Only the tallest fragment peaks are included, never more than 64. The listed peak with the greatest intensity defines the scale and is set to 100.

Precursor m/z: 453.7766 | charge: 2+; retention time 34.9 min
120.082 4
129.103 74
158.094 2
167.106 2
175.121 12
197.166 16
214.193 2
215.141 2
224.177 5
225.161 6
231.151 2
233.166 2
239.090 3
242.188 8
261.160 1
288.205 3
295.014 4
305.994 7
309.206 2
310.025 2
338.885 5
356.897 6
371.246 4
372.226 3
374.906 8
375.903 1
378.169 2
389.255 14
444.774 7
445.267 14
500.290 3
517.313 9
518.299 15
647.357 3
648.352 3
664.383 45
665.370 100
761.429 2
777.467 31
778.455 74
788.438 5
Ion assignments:
120.082  imm F
158.094  y1-NH3
175.121  y1
214.193  a2
215.141  internal-TL
224.177  b2-H2O
225.161  b2-NH3
233.166  internal-LF-CO
242.188  b2
261.160  internal-LF
288.205  y2
371.246  b3-H2O
372.226  b3-NH3
378.169  internal-FQ[Deamidated]T
389.255  b3
444.774  parent-H2O(2+)
445.267  parent-NH3(2+)
500.290  b4-H2O
518.299  b4
647.357  y5-H2O
648.352  y5-NH3
665.370  y5
761.429  y6-NH3
778.455  y6
Ranked matches: {"KLFQ[Deamidated]TLR": "99%"}
Modifications: deamidation on Q4
Molecular formula: C42H71N11O11
Explained intensity: 57%
Source protein: Fanconi anemia group D2 protein (FANCD2, Q9BXW9)
Species: Homo sapiens
Measured neutral mass: 905.539 Da

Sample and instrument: The sample under study is from Homo sapiens. Protease used: trypsin. Fragmentation type: HCD.